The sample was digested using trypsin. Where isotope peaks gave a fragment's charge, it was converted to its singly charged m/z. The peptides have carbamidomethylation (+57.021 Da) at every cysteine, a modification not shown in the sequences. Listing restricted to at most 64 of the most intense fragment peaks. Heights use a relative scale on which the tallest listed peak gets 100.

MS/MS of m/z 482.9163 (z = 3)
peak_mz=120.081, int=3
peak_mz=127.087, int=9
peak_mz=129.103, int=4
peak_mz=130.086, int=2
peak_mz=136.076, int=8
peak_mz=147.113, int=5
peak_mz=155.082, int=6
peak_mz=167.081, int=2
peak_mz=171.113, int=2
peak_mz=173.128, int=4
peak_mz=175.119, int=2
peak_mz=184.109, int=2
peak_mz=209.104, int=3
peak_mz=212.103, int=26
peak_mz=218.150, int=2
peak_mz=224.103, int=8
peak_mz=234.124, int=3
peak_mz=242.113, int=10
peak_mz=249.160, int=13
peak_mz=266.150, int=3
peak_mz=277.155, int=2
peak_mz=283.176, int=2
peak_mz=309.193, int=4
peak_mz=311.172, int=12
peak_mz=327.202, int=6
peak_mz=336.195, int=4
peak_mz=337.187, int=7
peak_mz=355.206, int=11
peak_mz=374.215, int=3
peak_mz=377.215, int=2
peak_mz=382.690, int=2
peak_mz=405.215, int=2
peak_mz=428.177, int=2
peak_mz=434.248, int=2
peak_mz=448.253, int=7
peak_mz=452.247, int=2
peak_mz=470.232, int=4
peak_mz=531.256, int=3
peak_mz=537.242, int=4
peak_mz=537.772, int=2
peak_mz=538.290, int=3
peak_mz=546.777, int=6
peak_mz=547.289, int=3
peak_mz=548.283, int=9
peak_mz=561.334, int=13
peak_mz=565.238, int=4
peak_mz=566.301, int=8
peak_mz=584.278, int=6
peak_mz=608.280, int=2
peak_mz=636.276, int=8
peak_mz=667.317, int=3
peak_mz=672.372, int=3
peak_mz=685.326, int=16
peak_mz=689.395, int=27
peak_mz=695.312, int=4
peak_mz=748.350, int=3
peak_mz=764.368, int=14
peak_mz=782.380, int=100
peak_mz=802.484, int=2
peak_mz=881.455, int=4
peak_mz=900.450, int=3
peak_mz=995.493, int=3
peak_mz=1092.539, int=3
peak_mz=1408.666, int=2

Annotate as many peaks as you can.
147.113 y1 +K, 218.150 y2 +A, 355.206 y3 +H, 470.232 y4 +D, 584.278 y5 +N, 685.326 y6 +T, 782.380 y7 +P, 881.455 y8 +V, 995.493 y9 +N, 546.777 y10^2 +P, 155.082 b2 +GP, 242.113 b3 +S, 452.247 b5 +LP, 1092.539 b11, 129.103 y1-18, 130.086 y1-17, 667.317 y6-18, 764.368 y7-18, 382.690 y7-18^2, 537.772 y10-18^2, 224.103 b3-18, 337.187 b4-18, 548.283 b6-18, 127.087 a2, 184.109 internal-PN-28, 209.104 internal-HA, 212.103 internal-PN, 311.172 internal-PNV, 428.177 internal-PTND, 565.238 internal-PTNDH, 636.276 internal-PTNDHA

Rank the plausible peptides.
GPSLPNVPTNDHAK
ID confidence: 99%